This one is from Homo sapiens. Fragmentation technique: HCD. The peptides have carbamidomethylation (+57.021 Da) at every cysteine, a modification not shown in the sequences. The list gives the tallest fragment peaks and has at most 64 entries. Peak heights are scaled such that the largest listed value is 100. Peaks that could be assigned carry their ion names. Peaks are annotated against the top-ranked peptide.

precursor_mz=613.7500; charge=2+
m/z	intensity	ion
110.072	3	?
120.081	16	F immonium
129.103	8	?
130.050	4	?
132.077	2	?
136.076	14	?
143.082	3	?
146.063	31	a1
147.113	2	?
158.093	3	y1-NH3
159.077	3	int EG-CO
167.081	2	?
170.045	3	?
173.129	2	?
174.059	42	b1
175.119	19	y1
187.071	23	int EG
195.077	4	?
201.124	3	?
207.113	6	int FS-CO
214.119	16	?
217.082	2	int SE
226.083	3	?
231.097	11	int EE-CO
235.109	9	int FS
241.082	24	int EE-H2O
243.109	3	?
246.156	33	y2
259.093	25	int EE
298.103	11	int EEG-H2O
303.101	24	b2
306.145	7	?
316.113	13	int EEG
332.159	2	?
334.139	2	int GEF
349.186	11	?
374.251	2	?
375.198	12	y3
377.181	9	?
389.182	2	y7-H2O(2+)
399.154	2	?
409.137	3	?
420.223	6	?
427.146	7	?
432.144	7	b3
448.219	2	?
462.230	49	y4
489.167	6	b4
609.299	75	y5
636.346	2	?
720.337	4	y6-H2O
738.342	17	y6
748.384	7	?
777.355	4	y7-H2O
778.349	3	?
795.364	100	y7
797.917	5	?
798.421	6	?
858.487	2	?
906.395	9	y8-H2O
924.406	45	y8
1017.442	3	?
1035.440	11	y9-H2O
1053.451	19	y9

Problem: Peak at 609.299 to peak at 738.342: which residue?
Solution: Measured gap 129.043 versus residue mass 129.043: a match to glutamate (E).

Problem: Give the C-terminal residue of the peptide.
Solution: Arginine (R).

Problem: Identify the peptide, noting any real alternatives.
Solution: [Acetyl]-MEEGEFSEAR, firm, 99%